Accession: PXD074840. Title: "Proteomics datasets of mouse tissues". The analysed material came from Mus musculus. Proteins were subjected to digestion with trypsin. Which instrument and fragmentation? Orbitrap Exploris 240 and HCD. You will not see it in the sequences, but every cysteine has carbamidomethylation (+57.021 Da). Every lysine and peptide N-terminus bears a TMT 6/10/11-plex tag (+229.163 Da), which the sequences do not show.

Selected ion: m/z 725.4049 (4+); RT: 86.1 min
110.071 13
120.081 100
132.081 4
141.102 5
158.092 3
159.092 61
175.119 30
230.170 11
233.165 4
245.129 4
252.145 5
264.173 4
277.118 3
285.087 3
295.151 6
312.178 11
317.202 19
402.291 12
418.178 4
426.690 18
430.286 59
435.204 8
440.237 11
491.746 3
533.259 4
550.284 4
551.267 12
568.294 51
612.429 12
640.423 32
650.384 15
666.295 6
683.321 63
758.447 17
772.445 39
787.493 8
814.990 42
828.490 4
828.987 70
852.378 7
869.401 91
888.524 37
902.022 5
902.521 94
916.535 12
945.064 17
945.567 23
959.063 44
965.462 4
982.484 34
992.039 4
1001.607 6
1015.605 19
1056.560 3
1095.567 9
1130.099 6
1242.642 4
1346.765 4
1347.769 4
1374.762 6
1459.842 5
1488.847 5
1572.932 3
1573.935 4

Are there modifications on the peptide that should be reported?
None to report.

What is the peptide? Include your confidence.
SLPIFEVQRPFLFLLWDQQHR
ID confidence: very strong

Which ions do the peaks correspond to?
m/z 120.081: immonium F
m/z 902.521: b13 2+
m/z 869.401: y6
m/z 828.987: b12 2+
m/z 683.321: y5
m/z 159.092: immonium W
m/z 430.286: b2
m/z 568.294: y4
m/z 959.063: b14 2+
m/z 772.445: b11 2+
m/z 982.484: y7
m/z 640.423: b4
m/z 175.119: y1
m/z 317.202: b1
m/z 1015.605: b7
m/z 426.690: y6-NH3 2+
m/z 650.384: b9 2+
m/z 110.071: immonium H
m/z 402.291: a2
m/z 551.267: y4-NH3
m/z 612.429: a4
m/z 916.535: b6
m/z 312.178: y2
m/z 440.237: y3
m/z 230.170: tag ion
m/z 1095.567: y8
m/z 787.493: b5
m/z 435.204: y6 2+
m/z 852.378: y6-NH3
m/z 295.151: y2-NH3
m/z 666.295: y5-NH3
m/z 1130.099: y17 2+
m/z 550.284: y4-H2O
m/z 1242.642: y9
m/z 992.039: y15 2+
m/z 965.462: y7-NH3
m/z 245.129: int. PF
m/z 491.746: y7 2+
m/z 1056.560: y16 2+
m/z 277.118: int. FE
m/z 158.092: y1-NH3

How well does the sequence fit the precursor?
Calculation gives m/z 725.4050, hence an error of -0.1 ppm.